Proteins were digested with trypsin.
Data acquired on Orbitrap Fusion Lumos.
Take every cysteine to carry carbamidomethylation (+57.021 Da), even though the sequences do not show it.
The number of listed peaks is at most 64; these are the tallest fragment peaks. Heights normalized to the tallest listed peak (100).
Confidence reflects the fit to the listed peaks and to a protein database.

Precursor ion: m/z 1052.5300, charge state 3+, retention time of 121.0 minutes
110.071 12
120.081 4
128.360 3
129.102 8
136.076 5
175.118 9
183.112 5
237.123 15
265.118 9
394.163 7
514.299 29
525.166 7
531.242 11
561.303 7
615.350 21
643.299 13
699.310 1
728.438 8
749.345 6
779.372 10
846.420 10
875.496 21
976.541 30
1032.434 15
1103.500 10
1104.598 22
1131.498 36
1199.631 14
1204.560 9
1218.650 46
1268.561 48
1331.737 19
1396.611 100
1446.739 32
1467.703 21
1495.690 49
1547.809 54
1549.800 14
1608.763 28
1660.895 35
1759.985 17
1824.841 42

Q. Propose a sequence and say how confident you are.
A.
1. TYESHGDELVHQVITDLNQTFITPIER [0.99]

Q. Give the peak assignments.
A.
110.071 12 Imm-H
120.081 4 Imm-F
128.360 3 ?
129.102 8 ?
136.076 5 Imm-Y
175.118 9 y1
183.112 5 ?
237.123 15 a2
265.118 9 b2
394.163 7 b3
514.299 29 y4
525.166 7 ?
531.242 11 ?
561.303 7 ?
615.350 21 y5
643.299 13 ?
699.310 1 ?
728.438 8 y6
749.345 6 ?
779.372 10 ?
846.420 10 b15-H2O++
875.496 21 y7
976.541 30 y8
1032.434 15 b9
1103.500 10 a10
1104.598 22 y9
1131.498 36 b10
1199.631 14 ?
1204.560 9 ?
1218.650 46 y10
1268.561 48 b11
1331.737 19 y11
1396.611 100 b12
1446.739 32 y12
1467.703 21 ?
1495.690 49 b13
1547.809 54 y13
1549.800 14 ?
1608.763 28 b14
1660.895 35 y14
1759.985 17 y15
1824.841 42 b16

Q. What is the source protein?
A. DUF47 domain-containing protein (ykaA, A0A0D1GNJ9), residues 47 to 73; number of other genes with the same peptide: 1.